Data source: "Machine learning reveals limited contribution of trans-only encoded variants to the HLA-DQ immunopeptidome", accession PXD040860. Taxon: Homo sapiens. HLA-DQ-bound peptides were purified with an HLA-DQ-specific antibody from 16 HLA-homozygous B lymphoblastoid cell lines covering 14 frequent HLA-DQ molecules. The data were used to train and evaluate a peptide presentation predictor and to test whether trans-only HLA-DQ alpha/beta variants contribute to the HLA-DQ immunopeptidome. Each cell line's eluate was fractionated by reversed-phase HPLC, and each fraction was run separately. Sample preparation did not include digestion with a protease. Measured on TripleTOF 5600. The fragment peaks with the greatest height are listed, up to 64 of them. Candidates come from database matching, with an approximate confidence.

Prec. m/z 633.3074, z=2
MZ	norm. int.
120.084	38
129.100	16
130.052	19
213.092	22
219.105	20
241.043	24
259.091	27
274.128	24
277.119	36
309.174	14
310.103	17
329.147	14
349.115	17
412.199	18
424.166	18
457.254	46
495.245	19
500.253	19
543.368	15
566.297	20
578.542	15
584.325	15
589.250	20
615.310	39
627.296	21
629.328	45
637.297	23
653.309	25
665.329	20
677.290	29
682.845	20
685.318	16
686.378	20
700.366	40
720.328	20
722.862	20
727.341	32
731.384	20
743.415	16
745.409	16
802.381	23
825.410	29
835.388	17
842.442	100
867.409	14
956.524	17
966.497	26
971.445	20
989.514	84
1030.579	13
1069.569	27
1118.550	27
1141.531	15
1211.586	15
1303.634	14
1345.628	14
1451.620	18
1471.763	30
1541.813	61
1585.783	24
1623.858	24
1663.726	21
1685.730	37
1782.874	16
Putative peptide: KDATNVAAAFEE [90%]
Mods: none
Molecular formula: C54H84N14O21
Error: +5.3 ppm
Explained intensity: 26%
Backbone bonds with an ion: 5 of 11
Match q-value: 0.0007
Protein: Ras-related protein Rab-9A (RAB9A, P51151)
Species: Homo sapiens
Neutral mass: 1264.600 Da
Stretches of unproven order: K1-V6
Marked peaks: 424.166 -> y3 +FEE, 637.297 -> y6 +AAA, 629.328 -> b6, 700.366 -> b7 +A, 842.442 -> b9 +AA, 989.514 -> b10 +F, 1118.550 -> b11 +E, 130.052 -> y1-H2O, 259.091 -> y2-H2O, 825.410 -> b9-NH3